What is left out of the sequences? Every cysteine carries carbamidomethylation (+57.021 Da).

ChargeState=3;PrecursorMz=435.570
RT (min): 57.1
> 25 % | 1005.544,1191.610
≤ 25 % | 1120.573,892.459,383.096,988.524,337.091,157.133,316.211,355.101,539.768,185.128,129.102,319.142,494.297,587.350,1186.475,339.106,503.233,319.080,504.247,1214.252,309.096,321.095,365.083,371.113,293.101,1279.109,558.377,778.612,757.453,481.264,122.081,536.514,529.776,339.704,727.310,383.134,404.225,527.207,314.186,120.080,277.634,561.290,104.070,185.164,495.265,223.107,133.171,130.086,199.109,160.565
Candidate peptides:
1. LADPTERFRSL [0.99]
Formula: C57H93N17O18 | Theoretical neutral mass: 1303.6884 Da | Share of listed intensity explained: 62% | Bond coverage: 5 of 10 | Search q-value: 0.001 | Source protein: E3 ubiquitin-protein ligase RNF187 (RNF187, Q5TA31) | Residues: 204-214 | Measured neutral mass: 1303.688 Da | Order not fixed by the main ion series: P4-T5, R7-L11
Fragment assignments:
ion	m/z
imm F	120.080
a2	157.133
b2	185.128
PT internal	199.109
y5++	339.704
y6++	404.225
y8-NH3	988.524
y8	1005.544
y9	1120.573
y10	1191.610

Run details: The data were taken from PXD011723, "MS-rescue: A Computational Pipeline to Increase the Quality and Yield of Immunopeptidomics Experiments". Species: Homo sapiens. Sample conditions: strain: Jurkat; material: cells; health: T-cell acute lymphoblastic leukemia; treatment: lysis with Triton X-100; dose: 0.113% (w/v); detergent concentration: high relative to critical micelle concentration; extract: HLA class I immunoprecipitation (W6/32); fraction: pooled odd fractions. Digestion enzyme: none used. Which instrument? Orbitrap Fusion Lumos.